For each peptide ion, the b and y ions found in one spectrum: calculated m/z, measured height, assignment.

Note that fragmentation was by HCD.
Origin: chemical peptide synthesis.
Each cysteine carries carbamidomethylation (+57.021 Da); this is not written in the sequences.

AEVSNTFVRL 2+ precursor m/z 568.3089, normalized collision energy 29
132.1019 3 y1
201.0870 75 b2
288.2030 13 y2
300.1554 13 b3
387.1874 4 b4
387.2714 8 y3
468.2691 5 y8++
534.3398 19 y4
602.2780 2 b6
635.3875 19 y5
749.4304 30 y6
836.4625 100 y7
935.5309 57 y8
1064.5735 1 y9

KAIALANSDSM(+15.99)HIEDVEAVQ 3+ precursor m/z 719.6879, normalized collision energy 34
147.0764 100 y1
200.1394 4 b2
246.1448 18 y2
313.2234 10 b3
384.2605 12 b4
497.3446 13 b5
568.3817 7 b6
628.3086 13 b12++
682.4246 1 b7
684.8506 8 b13++
749.3719 7 b14++
806.8854 33 b15++
856.4196 11 b16++
884.4836 3 b9
920.9409 14 b17++
956.4595 4 b18++
1118.5510 2 b11
1255.6100 2 b12

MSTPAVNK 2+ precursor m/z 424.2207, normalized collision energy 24
147.1128 2 y1
219.0798 21 b2
261.1557 13 y2
264.6606 25 y5++
315.1845 15 y6++
320.1275 4 b3
360.2242 9 y3
431.2613 10 y4
528.3140 100 y5
629.3617 44 y6
716.3937 69 y7

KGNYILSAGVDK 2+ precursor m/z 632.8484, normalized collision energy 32
147.1128 60 y1
186.1237 15 b2
262.1397 100 y2
300.1666 12 b3
361.2082 11 y3
388.7187 1 b7++
418.2296 42 y4
424.2372 1 b8++
463.2299 15 b4
489.2667 29 y5
576.3140 82 b5
689.3828 88 y7
776.4301 10 b7
802.4669 43 y8
847.4672 9 b8
904.4887 24 b9
965.5302 18 y9
1003.5571 22 b10
1079.5731 15 y10
1118.5841 18 b11
1136.5946 44 y11

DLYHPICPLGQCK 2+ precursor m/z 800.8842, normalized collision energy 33
147.1128 8 y1
229.1183 13 b2
307.1435 35 y2
392.1816 4 b3
435.2020 4 y3
450.2076 4 b7++
492.2235 28 y4
498.7340 2 b8++
529.2405 42 b4
536.7675 10 y9++
605.3076 25 y5
626.2933 5 b5
686.8287 3 y11++
702.3604 54 y6
739.3774 8 b6
743.3707 2 y12++
862.3910 28 y7
899.4080 14 b7
975.4750 9 y8
1072.5278 100 y9
1109.5448 4 b9
1166.5663 4 b10
1209.5867 5 y10
1294.6249 5 b11

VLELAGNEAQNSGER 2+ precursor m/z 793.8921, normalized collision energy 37
175.1190 25 y1
213.1598 100 b2
304.1616 3 y2
342.2024 52 b3
361.1830 11 y3
448.2150 16 y4
455.2864 4 b4
526.3235 1 b5
562.2579 21 y5
690.3165 19 y6
761.3536 50 y7
890.3962 20 y8
1004.4391 19 y9
1061.4607 87 y10
1132.4978 68 y11
1245.5818 23 y12
1374.6244 16 y13

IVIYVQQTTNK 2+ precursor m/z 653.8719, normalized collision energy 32
147.1128 8 y1
213.1598 100 b2
261.1557 7 y2
326.2438 20 b3
360.1878 2 y6++
362.2034 10 y3
409.7220 2 y7++
463.2511 19 y4
489.3072 6 b4
491.2536 2 y8++
547.7957 3 y9++
591.3097 14 y5
719.3682 31 y6
818.4366 51 y7
981.5000 62 y8
1094.5841 56 y9
1193.6525 5 y10

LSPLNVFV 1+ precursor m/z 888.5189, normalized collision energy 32
201.1234 10 b2
265.1547 45 y2
298.1761 33 b3
411.2602 19 b4
478.2660 7 y4
525.3031 41 b5
624.3715 100 b6
688.4028 76 y6
771.4399 15 b7

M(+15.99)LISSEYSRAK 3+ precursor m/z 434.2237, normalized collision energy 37
147.1128 10 y1
218.1499 3 y2
231.1452 2 y4++
261.1267 17 b2
312.6768 15 y5++
374.2108 15 b3
374.2510 6 y3
420.7141 15 y7++
461.2831 88 y4
464.2302 13 y8++
624.3464 100 y5
753.3890 34 y6
840.4210 40 y7
927.4531 55 y8

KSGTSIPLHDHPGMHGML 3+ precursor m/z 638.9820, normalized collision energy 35
132.1019 23 y1
216.1343 17 b2
263.1424 14 y2
440.2018 11 y8++
457.2228 46 y4
518.7747 17 b10++
566.2448 20 y10++
574.3195 51 b6
587.3042 14 b11++
588.2632 11 y5
645.2847 20 y6
664.3413 29 b13++
671.3132 40 y12++
729.8616 37 b14++
742.3375 100 y7
771.3712 17 y14++
784.4564 26 b8
826.9017 11 b16++
850.4058 9 y16++
879.3964 23 y8
893.9218 14 y17++
1036.5422 14 b10
1131.4823 14 y10
1173.6011 9 b11
1341.6190 40 y12

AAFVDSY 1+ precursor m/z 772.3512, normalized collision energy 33
143.0815 9 b2
182.0812 12 y1
269.1132 20 y2
290.1499 100 b3
384.1401 5 y3
389.2183 7 b4
483.2086 2 y4
504.2453 3 b5
591.2773 2 b6

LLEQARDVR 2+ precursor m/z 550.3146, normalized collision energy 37
175.1190 48 y1
227.1754 24 b2
274.1874 100 y2
308.6799 2 y5++
356.2180 4 b3
372.7092 21 y6++
389.2143 11 y3
437.2305 5 y7++
484.2766 2 b4
493.7725 13 y8++
616.3525 3 y5
711.4148 8 b6
744.4111 2 y6
826.4418 72 b7
873.4537 6 y7
925.5101 7 b8

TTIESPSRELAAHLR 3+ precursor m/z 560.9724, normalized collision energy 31
203.1026 18 b2
213.1346 1 y3++
248.6532 1 y4++
288.2030 1 y2
425.2619 3 y3
445.2293 1 b4
496.2990 5 y4
526.8016 2 y9++
567.3362 5 y5
575.3280 18 y10++
618.8440 57 y11++
683.3653 87 y12++
739.9073 100 y13++
790.4312 12 y14++